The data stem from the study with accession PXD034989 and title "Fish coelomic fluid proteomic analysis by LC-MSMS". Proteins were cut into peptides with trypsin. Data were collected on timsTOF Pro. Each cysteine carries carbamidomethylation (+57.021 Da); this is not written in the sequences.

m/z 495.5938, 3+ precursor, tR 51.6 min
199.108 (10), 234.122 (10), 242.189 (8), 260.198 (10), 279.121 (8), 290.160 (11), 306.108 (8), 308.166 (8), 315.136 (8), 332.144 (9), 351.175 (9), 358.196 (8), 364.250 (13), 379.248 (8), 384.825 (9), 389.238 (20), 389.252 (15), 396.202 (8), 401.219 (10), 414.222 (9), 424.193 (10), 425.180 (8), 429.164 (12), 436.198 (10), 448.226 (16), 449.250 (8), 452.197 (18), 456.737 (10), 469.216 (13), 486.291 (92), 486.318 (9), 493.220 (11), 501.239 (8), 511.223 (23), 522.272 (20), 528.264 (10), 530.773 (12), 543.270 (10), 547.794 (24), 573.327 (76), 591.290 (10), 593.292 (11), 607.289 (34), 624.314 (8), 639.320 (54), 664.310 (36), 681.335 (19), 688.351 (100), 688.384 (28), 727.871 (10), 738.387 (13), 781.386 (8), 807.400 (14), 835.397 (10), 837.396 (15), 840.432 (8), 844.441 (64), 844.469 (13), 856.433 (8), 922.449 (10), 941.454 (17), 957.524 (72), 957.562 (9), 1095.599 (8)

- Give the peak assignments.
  {"y2+ +LK": 260.198, "y3+ +E": 389.238, "y4+ +P": 486.291, "y5+ +S": 573.327, "y6+ +D": 688.351, "y8+ +GV": 844.441, "y9+ +I": 957.524, "y10++ +H": 547.794, "b4+": 528.264, "b8++": 456.737, "b4-NH3+": 511.223, "b5-NH3+": 624.314, "b6-NH3+": 681.335, "b8-NH3++": 448.226, "internal-DSPE": 429.164}

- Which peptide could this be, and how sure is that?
    NYIHIGVDSPELK [0.99]

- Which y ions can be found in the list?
  y2, y3, y4, y5, y6, y8, y9 and y10.

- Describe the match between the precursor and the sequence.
  Calculated m/z: 495.5963; error: -5.1 ppm.